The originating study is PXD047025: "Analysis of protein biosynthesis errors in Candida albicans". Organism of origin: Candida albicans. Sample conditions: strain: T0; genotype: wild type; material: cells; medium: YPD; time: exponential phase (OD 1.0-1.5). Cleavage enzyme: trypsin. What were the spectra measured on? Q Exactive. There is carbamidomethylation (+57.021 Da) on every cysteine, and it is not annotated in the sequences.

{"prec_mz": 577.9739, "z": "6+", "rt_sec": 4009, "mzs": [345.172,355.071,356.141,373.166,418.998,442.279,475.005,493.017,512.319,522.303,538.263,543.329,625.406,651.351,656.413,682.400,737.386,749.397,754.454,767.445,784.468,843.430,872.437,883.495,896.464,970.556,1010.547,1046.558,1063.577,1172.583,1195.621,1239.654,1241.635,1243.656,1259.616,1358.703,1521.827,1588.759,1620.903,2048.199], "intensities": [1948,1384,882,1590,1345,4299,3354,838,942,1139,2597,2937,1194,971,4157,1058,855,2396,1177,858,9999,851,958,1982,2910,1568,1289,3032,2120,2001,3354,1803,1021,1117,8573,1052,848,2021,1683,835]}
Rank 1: LRELLEEYKSIFVVGVDNVSSQQM[Oxidation]HEIRK
Match probability: 90%
Modifications: oxidation on M24; Elemental formula: C152H248N42O48S; Calculated mass: 3461.7977 Da; Error: +0.6 ppm; Share of listed intensity explained: 34%; From protein: 60S acidic ribosomal protein P0 (RPP0, A0A1D8PQS0); Organism: Candida albicans; Order taken from the database: L1-L4, K9-F12, G15-N18, S21-M24, H25-K29
Interpreted peaks: 512.319 -> b4, 625.406 -> b5, 682.400 -> y5, 754.454 -> b6, 872.437 -> y15++, 883.495 -> b7, 1046.558 -> b8, 1172.583 -> y9, 1195.621 -> y10-CH4SO, 1243.656 -> b10-H2O, 1259.616 -> y10, 1358.703 -> y11, 1521.827 -> b12, 1620.903 -> b13
Likely co-fragmented peptide: WWQLTPLGR, 2+, precursor 578.82. Ions: 373.166 -> b2, 442.279 -> y4, 543.329 -> y5, 656.413 -> y6, 784.468 -> y7, 970.556 -> y8